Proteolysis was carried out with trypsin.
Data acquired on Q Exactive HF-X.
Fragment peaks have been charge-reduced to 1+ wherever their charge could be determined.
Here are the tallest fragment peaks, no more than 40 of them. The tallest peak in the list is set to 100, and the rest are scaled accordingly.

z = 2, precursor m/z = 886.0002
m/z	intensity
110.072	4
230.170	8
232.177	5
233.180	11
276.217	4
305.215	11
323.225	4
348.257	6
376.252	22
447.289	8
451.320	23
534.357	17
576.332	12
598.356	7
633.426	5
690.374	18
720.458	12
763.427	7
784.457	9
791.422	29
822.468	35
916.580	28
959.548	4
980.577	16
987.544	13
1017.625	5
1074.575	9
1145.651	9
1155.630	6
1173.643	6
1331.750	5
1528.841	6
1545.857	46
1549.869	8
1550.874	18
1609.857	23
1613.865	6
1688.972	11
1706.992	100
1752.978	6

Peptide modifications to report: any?
Yep: a TMTpro tag on the N-terminus, oxidation on M10 and a TMTpro tag on K11.

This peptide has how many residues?
The peptide is 11 residues long.

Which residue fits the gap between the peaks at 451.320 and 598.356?
Gap of 147.036 observed, consistent with residue mass 147.035 for methionine (M) with oxidation.

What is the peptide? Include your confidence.
[+304.2071]-AAENTPVSVM[+15.9949]K[+304.2071]
Assignment confidence: 99%
Runners-up: nothing close

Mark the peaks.
305.22 = tag ion, 348.26 = a1, 376.25 = b1, 447.29 = b2, 451.32 = y1, 534.36 = y2-CH4SO, 576.33 = b3, 598.36 = y2, 633.43 = y3-CH4SO, 690.37 = b4, 720.46 = y4-CH4SO, 763.43 = a5, 784.46 = y4, 791.42 = b5, 916.58 = y6-CH4SO, 959.55 = a7, 980.58 = y6, 987.54 = b7, 1017.63 = y7-CH4SO, 1074.58 = b8, 1145.65 = a9, 1155.63 = b9-H2O, 1173.64 = b9, 1331.75 = y10-CH4SO